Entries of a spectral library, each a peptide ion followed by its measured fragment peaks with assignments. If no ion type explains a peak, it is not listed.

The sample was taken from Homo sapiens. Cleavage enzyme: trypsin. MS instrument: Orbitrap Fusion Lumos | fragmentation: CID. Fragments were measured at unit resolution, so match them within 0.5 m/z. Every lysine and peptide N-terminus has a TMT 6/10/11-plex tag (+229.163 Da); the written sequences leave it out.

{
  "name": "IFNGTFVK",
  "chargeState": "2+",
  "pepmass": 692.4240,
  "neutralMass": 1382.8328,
  "Mz": [315.2, 343.2, 376.2, 377.2, 462.2, 475.2, 490.1, 491.1, 576.2, 604.3, 622.3, 623.4, 683.7, 723.4, 724.4, 780.3, 781.3, 877.3, 891.4, 894.4, 895.4, 909.4, 910.5, 991.4, 1008.4, 1009.5, 1041.4, 1042.5],
  "relInt": [13, 29, 27, 3, 3, 15, 18, 3, 2, 22, 17, 2, 100, 8, 2, 19, 5, 3, 2, 23, 7, 14, 5, 2, 19, 9, 51, 20],
  "ion": ["a1", "b1", "y1", "y1 iso1", "a2", "y2", "b2", "b2 iso1", "a3", "b3", "y3", "y3 iso1", "precursor-18^2", "y4", "y4 iso1", "y5", "y5 iso1", "y6-17", "b6-18", "y6", "y6 iso1", "b6", "b6 iso1", "b7-17", "b7", "b7 iso1", "y7", "y7 iso1"]
}
How sure: 99%

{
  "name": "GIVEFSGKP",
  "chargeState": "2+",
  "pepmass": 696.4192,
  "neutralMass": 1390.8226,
  "Mz": [287.2, 372.1, 400.2, 401.1, 499.2, 500.1, 530.2, 617.3, 628.2, 629.2, 638.9, 764.3, 765.4, 775.3, 776.3, 862.4, 875.5, 893.4, 894.4, 992.3, 993.3],
  "relInt": [4, 6, 10, 2, 8, 2, 5, 12, 15, 3, 100, 12, 2, 6, 2, 3, 3, 9, 2, 13, 4],
  "ion": ["b1", "a2", "b2", "b2 iso1", "b3", "b3 iso1", "y3", "y4", "b4", "b4 iso1", "b8^2", "y5", "y5 iso1", "b5", "b5 iso1", "b6", "y6-18", "y6", "y6 iso1", "y7", "y7 iso1"]
}
How sure: 99%

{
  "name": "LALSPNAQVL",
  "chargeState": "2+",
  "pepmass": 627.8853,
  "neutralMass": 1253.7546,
  "Mz": [527.3, 528.5, 614.2, 615.2, 618.9, 641.2, 728.2, 729.3, 825.4, 896.4, 1024.5, 1025.6],
  "relInt": [100, 22, 85, 14, 46, 34, 44, 11, 15, 39, 91, 27],
  "ion": ["b3", "b3 iso1", "b4", "b4 iso1", "precursor-18^2", "y6", "y7", "y7 iso1", "b6", "b7", "b8", "b8 iso1"]
}
How sure: 99%

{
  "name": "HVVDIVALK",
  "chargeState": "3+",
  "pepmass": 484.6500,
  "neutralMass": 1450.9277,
  "Mz": [330.2, 340.7, 376.1, 377.1, 397.1, 437.7, 446.7, 489.3, 490.2, 538.8, 560.2, 561.2, 659.2, 793.2, 794.2],
  "relInt": [3, 3, 31, 3, 26, 3, 100, 5, 2, 36, 21, 3, 3, 5, 1],
  "ion": ["y4^2", "b4^2", "y1", "y1 iso1", "b5^2", "b6-18^2", "b6^2", "y2", "y2 iso1", "b8^2", "y3", "y3 iso1", "y4", "b5", "b5 iso1"]
}
How sure: 99%

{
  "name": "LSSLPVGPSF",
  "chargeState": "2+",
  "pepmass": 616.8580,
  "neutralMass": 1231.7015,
  "Mz": [350.1, 351.0, 389.1, 407.1, 408.1, 499.3, 506.3, 517.2, 585.2, 603.2, 604.1, 607.9, 630.3, 631.4, 826.4, 827.5, 883.5, 884.6],
  "relInt": [20, 3, 11, 49, 7, 2, 2, 4, 5, 93, 20, 56, 100, 14, 69, 12, 40, 8],
  "ion": ["y3", "y3 iso1", "y4-18", "y4", "y4 iso1", "b3-18", "y5", "b3", "y6-18", "y6", "y6 iso1", "precursor-18^2", "b4", "b4 iso1", "b6", "b6 iso1", "b7", "b7 iso1"]
}
How sure: 99%